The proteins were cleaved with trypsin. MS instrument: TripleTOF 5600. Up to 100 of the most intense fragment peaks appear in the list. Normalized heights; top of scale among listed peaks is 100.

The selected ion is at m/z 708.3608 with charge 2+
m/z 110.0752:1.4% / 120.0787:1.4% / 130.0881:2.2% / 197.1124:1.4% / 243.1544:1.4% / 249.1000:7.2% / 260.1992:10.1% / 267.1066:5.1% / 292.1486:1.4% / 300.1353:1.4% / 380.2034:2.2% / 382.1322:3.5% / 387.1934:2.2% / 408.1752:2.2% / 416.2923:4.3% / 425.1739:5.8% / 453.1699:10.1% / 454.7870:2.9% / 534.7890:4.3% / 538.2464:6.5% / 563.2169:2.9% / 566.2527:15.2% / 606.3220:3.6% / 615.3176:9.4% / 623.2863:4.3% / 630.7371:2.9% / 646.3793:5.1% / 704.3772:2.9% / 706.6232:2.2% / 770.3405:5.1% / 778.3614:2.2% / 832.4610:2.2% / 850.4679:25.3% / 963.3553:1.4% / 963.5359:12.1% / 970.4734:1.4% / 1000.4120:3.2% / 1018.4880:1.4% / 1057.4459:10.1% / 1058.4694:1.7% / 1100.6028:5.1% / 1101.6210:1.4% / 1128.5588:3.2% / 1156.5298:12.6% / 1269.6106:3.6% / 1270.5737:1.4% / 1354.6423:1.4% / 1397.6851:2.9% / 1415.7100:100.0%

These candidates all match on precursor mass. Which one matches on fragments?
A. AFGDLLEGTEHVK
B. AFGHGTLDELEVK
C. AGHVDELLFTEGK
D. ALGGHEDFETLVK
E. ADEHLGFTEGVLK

E. The b and y ion matches total 1 for A, 1 for B, 1 for C, 2 for D and 14 for E.

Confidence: 0.99
Matched peaks: y2 (260.1992) | y4 (416.2923) | y6 (646.3793) | y8 (850.4679) | y9 (963.5359) | y10 (1100.6028) | y11(2+) (615.3176) | b4 (453.1699) | b5 (566.2527) | b6 (623.2863) | b7 (770.3405) | b10 (1057.4459) | b11 (1156.5298) | b12 (1269.6106) | y1-17 (130.0881) | y8-18 (832.4610) | y11-18(2+) (606.3220) | a4 (425.1739) | prec (1415.7100) | internal EH (267.1066) | internal DEH (382.1322) | immonium F (120.0787)